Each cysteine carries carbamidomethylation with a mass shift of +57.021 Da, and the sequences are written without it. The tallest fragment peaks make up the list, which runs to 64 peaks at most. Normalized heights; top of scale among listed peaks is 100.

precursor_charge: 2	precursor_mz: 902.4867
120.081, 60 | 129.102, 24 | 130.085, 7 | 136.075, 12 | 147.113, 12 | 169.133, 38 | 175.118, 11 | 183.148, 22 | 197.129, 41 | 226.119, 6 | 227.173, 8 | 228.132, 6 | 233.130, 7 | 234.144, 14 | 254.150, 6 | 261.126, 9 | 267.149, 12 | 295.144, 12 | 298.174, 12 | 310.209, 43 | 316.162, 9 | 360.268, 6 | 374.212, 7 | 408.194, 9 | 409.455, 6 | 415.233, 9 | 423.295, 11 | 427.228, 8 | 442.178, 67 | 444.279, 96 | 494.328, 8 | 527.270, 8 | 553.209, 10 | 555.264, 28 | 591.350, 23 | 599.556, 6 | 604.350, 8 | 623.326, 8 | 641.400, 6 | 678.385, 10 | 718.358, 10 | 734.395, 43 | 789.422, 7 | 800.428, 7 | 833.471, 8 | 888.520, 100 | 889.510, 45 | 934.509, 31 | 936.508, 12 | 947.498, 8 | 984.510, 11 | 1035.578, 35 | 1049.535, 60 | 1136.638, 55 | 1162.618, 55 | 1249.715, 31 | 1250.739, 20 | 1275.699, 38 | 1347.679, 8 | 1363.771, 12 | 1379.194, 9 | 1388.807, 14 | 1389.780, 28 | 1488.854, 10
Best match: FFM[Oxidation]LLTFPLSFPISK - firm
Formula: C91H134N16O20S | Calculated mass: 1802.9681 Da | Source protein: Metal transporter CNNM4 (CNNM4, Q6P4Q7) | Location: 308-322 | Order not shown by the fragments: P8-L9, P12-I13
Fragment ions:
* 120.081 = imm. F
* 129.102 = y1-H2O
* 130.085 = y1-NH3
* 147.113 = y1
* 227.173 = internal-LL
* 233.130 = internal-M[Oxidation]L-CO
* 234.144 = y2
* 261.126 = internal-M[Oxidation]L
* 267.149 = a2
* 295.144 = b2
* 298.174 = internal-PLS
* 374.212 = internal-M[Oxidation]LL
* 408.194 = internal-FM[Oxidation]L
* 442.178 = b3
* 444.279 = y4
* 527.270 = a4
* 555.264 = b4
* 591.350 = y5
* 604.350 = b5-CH4SO
* 678.385 = y6
* 888.520 = y8
* 1035.578 = y9
* 1136.638 = y10
* 1249.715 = y11

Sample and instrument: The origin of the sample is Homo sapiens. The sample: run type: fraction series; strain: HEK293; material: cells; dose: 1 mg peptide; fraction: 06. Proteins were cut into peptides with trypsin. The experiment used HCD for fragmentation.